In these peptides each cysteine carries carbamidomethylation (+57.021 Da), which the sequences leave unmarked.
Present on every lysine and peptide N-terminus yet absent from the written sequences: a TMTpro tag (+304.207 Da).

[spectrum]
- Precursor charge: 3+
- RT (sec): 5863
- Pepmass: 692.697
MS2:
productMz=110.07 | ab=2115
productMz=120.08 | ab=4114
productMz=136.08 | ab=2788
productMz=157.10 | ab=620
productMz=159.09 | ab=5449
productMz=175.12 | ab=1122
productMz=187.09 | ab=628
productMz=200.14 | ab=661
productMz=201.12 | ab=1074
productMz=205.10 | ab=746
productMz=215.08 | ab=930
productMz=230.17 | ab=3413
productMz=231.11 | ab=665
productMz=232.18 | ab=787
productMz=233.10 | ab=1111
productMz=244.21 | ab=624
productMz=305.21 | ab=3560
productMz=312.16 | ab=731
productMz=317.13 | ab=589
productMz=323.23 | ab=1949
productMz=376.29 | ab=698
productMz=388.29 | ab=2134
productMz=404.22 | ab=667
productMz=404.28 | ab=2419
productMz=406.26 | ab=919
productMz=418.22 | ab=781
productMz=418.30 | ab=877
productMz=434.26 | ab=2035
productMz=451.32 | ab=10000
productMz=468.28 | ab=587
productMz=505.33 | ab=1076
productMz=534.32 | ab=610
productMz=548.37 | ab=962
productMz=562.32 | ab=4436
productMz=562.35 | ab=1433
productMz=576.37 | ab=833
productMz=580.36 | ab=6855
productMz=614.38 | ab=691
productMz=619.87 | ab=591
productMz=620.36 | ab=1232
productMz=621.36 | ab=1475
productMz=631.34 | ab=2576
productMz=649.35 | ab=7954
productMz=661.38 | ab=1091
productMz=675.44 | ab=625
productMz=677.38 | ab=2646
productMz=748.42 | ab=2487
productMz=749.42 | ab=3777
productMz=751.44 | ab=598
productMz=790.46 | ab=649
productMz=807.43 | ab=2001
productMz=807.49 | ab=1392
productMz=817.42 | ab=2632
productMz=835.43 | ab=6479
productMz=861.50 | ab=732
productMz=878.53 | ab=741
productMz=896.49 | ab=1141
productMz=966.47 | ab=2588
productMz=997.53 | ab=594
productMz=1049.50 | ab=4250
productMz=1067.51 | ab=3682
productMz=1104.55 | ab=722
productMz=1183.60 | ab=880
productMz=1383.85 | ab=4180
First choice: EQSWMTMANLEK (high, 99%)
Mods: only the fixed ones
Elemental formula: C78[13C]14H148N18[15N]4O27S2
Calculated monoisotopic mass: 2075.0677 Da
Bond coverage: 10 of 11
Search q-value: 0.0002
Precursor neutral mass: 2075.069 Da
Residues the ladder does not order: N9-L10
Ion assignments: y1 (451.32), b3 (649.35), y2 (580.36), b4 (835.43), Imm-W (159.09), b2 (562.32), b6-H2O (1049.50), b6 (1067.51), whole tag (305.21), b4-H2O (817.42), b5 (966.47), b3-H2O (631.34), b1 (434.26), a4 (807.43), a3 (621.36), y2-H2O (562.35), y4 (807.49), int(MT) (233.10), int(MT-H2O) (215.08), a1 (406.26), int(MT-CO) (205.10), y5 (878.53), y5-NH3 (861.50), y4-NH3 (790.46), y3-H2O (675.44), a2 (534.32), int(MAN) (317.13)

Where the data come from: The sample derives from Mus musculus. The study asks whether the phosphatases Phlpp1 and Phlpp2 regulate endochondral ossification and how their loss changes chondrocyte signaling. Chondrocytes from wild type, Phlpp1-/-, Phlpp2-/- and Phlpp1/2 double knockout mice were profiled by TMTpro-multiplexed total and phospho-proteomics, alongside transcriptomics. Conditions of this sample: material: chondrocytes; extract: total protein (unenriched); fraction: 07. For digestion, trypsin was used. The instrument used was Orbitrap Fusion Lumos.